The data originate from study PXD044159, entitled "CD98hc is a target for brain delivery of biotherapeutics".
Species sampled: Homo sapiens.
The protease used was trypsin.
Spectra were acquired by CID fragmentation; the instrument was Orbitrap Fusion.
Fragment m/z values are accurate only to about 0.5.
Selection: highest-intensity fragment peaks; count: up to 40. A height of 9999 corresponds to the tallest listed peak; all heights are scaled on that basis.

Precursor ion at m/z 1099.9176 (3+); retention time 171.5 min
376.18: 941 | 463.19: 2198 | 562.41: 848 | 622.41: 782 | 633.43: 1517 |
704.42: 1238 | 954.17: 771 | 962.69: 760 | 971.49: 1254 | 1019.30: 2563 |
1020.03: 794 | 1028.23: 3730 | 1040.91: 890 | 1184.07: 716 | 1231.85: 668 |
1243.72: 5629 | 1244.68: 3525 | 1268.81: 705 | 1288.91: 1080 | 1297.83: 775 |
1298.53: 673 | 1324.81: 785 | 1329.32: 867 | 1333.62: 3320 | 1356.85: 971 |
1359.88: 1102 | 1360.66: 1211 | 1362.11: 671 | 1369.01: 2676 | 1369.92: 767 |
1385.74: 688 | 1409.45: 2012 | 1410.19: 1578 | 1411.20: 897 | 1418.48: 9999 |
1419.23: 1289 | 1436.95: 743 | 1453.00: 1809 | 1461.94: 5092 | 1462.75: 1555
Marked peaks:
ion	m/z
y1	376.18
y2	463.19
y3	562.41
y10^2+	622.41
y4	633.43
y5	704.42
b18^2+	971.49
b19-H2O^2+ or b19-NH3^2+	1019.30
b19^2+	1028.23
y10	1243.72
y10 isotope	1244.68
b24^2+	1297.83
y23^2+	1329.32
b25^2+	1333.62
y11	1356.85
b26-H2O^2+	1359.88
b26^2+	1369.01
y24^2+	1385.74
b27-H2O^2+	1409.45
b27^2+	1418.48
b28-H2O^2+ or b28-NH3^2+	1453.00
b28^2+	1461.94
Leading candidate: EVEAVIPDHC(+57.02)IFASNTSALPISEIAAVSK(+229.16)
How sure: fairly confident
Formula: C143[13C]4H238N35[15N]O47S | Monoisotopic mass: 3296.7165 Da | Intensity explained: 76% | Backbone bonds with an ion: 9 of 28 | Protein: Trifunctional enzyme subunit alpha, mitochondrial (HADHA, P40939) | Protein positions: 461-489 | Protein's organism: Homo sapiens